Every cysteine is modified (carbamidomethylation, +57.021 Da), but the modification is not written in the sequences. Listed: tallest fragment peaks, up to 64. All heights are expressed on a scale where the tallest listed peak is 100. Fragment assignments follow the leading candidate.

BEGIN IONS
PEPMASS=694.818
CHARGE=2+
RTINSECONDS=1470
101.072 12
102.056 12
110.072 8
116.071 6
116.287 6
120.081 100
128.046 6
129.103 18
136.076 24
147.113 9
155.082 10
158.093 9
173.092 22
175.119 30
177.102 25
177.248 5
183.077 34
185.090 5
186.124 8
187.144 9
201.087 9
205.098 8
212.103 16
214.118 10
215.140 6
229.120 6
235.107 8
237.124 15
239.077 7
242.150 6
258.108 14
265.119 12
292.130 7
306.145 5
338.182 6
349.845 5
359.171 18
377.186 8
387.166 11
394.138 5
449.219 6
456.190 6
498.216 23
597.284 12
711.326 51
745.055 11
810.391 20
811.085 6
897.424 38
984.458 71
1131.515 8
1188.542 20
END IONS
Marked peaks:
m/z 120.081: imm F
m/z 984.458: y8
m/z 711.326: y5
m/z 897.424: y7
m/z 183.077: b2-H2O
m/z 175.119: y1
m/z 177.102: internal GF-CO
m/z 136.076: imm Y
m/z 498.216: y3
m/z 173.092: a2
m/z 810.391: y6
m/z 1188.542: y10
m/z 258.108: b3
m/z 597.284: y4
m/z 102.056: a1
m/z 387.166: b4-H2O
m/z 214.118: internal VN
m/z 158.093: y1-NH3
m/z 201.087: b2
m/z 1131.515: y9
m/z 235.107: internal FS
m/z 186.124: internal VN-CO
m/z 205.098: internal GF
m/z 292.130: internal GFS
m/z 338.182: y2
m/z 449.219: y7++
First choice: EAGFSSVNVCYR
Confidence in the match: very high
Could also be: none found
Elemental formula: C59H89N17O20S
Calculated monoisotopic mass: 1387.6190 Da
Share of listed intensity explained: 72%
Cleavages seen: 10 of 11
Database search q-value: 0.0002
Source protein: Inositol polyphosphate-related phosphatase domain-containing protein (BN1205_047245, A0A125YZF9)
Organism: Toxoplasma gondii
Observed mass: 1387.621 Da
Residues the ladder does not order: E1-A2

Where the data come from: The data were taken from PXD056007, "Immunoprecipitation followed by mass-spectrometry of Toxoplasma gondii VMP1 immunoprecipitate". Taxon: Toxoplasma gondii RH. Proteins were proteolysed with trypsin. Mass spectrometer Q Exactive HF, fragmentation HCD.